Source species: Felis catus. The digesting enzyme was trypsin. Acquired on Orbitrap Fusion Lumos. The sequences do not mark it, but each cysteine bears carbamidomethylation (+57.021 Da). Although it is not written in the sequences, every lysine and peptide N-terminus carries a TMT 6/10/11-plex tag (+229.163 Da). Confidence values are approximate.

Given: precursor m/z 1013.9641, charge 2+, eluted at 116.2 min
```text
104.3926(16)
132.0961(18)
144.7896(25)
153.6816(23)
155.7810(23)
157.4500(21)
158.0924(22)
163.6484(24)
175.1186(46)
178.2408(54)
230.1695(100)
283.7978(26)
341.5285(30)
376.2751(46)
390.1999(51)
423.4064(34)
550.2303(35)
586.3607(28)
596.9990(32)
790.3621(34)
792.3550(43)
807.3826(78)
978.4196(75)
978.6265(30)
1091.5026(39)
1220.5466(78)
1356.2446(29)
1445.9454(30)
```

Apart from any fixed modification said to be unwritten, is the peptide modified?
None to report.

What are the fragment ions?
175.12 y1, 807.38 y6, 390.20 b1, 550.23 b2, 792.36 b4, 978.42 b6, 1091.50 b7, 1220.55 b8, 158.09 y1-NH3, 230.17 intact tag

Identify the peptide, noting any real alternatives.
CCLEEGLEPVCFER
Posterior probability: 0.99

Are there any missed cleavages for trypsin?
None.

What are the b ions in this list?
b1, b2, b4, b6, b7 and b8.